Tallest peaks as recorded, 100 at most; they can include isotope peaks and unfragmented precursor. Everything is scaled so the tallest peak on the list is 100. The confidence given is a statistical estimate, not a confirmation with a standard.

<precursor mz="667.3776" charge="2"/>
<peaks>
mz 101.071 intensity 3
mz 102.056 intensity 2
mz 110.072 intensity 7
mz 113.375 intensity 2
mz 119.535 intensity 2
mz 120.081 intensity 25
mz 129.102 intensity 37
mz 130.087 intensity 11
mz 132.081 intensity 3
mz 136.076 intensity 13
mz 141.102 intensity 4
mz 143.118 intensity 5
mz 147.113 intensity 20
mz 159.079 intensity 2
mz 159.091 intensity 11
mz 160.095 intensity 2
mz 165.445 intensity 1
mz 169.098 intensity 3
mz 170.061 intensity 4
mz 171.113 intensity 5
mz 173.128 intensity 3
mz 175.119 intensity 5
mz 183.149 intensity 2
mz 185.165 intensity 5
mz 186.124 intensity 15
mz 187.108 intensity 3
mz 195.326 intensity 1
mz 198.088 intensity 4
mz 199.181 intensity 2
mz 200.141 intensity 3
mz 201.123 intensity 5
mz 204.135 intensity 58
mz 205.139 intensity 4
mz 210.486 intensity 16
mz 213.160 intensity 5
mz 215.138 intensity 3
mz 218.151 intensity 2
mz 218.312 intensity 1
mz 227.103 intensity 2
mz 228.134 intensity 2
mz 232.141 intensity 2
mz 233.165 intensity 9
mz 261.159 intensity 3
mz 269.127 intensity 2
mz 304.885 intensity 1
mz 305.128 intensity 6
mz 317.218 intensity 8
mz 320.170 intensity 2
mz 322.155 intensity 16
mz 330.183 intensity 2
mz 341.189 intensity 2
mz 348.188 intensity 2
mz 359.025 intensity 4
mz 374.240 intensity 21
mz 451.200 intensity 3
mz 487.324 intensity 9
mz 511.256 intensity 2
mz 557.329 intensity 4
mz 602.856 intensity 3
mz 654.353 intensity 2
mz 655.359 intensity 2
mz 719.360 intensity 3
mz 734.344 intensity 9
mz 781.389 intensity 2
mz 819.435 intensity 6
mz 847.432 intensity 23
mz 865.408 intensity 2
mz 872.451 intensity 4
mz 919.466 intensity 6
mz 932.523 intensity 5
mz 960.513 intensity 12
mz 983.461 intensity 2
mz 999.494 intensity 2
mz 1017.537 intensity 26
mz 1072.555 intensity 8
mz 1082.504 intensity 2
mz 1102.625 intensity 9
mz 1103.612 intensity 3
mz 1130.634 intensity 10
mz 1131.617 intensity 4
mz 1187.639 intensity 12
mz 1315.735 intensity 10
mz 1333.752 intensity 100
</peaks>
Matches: {"ERFETAILGLGK": "very strong"}
PTMs: none; Chemical formula: C60H100N16O18; Monoisotopic mass: 1332.7402 Da; Cleavages seen: 7 of 11; Order not shown by the fragments: R2-A6
Marked peaks: y1+ at 147.113; y2+ at 204.135; y3+ at 317.218; y4+ at 374.240; y5+ at 487.324; y11++ at 602.856; b6+ at 734.344; b7+ at 847.432; b8+ at 960.513; b9+ at 1017.537; b11+ at 1187.639; y1-H2O+ at 129.102; y1-NH3+ at 130.087; y2-H2O+ at 186.124; y2-NH3+ at 187.108; b2-NH3+ at 269.127; a1+ at 102.056; a7+ at 819.435; a8+ at 932.523; prec+ at 1333.752; internal GLG at 228.134; imm. F at 120.081; y2+ iso1 at 205.139

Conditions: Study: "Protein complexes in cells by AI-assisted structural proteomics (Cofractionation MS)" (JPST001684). Sample organism: Bacillus subtilis subsp. subtilis str. 168. Recorded for this sample: strain: 168. The proteins had been digested by trypsin. Instrument of acquisition: Q Exactive.